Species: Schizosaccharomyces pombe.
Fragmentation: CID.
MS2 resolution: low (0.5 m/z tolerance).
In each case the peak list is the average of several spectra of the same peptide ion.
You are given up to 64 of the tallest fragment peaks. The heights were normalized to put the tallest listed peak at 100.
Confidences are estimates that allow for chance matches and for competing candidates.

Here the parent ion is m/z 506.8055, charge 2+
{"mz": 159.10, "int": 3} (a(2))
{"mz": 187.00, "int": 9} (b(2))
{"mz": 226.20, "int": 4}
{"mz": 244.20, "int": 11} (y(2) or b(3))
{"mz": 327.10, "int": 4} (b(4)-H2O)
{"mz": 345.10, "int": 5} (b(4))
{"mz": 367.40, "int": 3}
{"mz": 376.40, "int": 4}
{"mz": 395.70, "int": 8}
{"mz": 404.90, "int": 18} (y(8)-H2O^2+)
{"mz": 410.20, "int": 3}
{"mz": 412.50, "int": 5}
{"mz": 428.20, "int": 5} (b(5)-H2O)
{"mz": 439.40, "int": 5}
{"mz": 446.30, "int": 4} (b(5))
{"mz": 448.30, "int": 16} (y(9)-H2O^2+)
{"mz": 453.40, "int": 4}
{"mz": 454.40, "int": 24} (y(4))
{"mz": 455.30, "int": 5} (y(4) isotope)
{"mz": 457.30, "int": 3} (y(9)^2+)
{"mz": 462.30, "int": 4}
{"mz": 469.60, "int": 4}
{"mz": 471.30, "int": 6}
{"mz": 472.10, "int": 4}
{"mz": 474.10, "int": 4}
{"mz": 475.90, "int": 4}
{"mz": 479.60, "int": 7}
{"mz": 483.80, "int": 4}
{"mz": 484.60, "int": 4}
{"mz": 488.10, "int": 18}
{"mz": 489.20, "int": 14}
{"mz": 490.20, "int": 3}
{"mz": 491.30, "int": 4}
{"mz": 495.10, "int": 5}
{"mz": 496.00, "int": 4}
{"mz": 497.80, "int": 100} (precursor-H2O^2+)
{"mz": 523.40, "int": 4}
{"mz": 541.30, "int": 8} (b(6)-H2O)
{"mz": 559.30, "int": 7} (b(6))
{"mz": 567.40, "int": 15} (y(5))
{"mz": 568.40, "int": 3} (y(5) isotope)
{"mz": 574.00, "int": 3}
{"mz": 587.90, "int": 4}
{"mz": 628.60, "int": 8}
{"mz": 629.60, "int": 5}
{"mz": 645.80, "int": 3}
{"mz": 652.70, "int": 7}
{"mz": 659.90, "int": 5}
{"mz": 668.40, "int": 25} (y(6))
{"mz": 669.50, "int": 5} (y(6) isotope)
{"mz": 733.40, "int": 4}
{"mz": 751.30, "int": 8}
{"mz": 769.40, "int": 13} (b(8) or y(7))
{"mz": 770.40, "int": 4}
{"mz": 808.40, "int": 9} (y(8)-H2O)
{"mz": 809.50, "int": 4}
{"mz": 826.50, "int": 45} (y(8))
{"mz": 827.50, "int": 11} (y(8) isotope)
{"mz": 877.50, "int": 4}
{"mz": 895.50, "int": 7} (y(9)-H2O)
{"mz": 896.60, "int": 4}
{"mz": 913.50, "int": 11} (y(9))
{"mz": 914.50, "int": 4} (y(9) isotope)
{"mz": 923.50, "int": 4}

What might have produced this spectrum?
{"VSGTTLPLPK": 0.99}

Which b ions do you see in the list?
b2, b4, b5 and b6.

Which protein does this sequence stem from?
Adenosine kinase (ado1, P78825), residues 325 to 334.

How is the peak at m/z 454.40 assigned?
The annotation at m/z 454.40 is y(4), which stands for the last 4 residues (PLPK), charge 1+.